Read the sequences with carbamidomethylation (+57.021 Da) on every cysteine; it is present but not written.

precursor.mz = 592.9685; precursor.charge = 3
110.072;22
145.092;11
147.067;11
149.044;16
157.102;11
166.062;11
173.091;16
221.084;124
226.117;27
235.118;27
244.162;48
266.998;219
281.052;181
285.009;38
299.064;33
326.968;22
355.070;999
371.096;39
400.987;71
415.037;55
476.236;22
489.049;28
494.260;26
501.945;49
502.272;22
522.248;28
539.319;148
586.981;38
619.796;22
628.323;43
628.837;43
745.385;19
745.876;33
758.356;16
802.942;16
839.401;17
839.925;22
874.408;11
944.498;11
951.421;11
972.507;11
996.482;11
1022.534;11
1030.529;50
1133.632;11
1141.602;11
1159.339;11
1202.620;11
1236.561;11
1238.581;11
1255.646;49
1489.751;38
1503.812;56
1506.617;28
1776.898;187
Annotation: 244.162 (y2+) | 539.319 (y5+) | 1030.529 (y9+) | 1255.646 (y11+) | 628.323 (y11++) | 1489.751 (y13+) | 745.385 (y13++) | 839.401 (y15++) | 522.248 (b5+) | 1238.581 (b11+) | 619.796 (b11++) | 758.356 (b14-H2O++) | 110.072 (immonium H)
Possible peptides:
1. VGMPHPQPQHEPPTPK	90%
Mods: none; Molecular formula: C79H121N23O22S; Backbone bonds with an ion: 6 of 15; Neutral mass: 1775.884 Da; Order not fixed by the main ion series: G2-M3, P4-H5, P6-Q7, P8-E11, P12-T14, P15-K16

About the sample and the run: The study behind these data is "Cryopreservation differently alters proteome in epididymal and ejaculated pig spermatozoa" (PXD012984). Material from Sus scrofa domesticus was analysed. The sample: material: spermatozoa. Proteolysis: trypsin. What were the spectra measured on? TripleTOF 5600.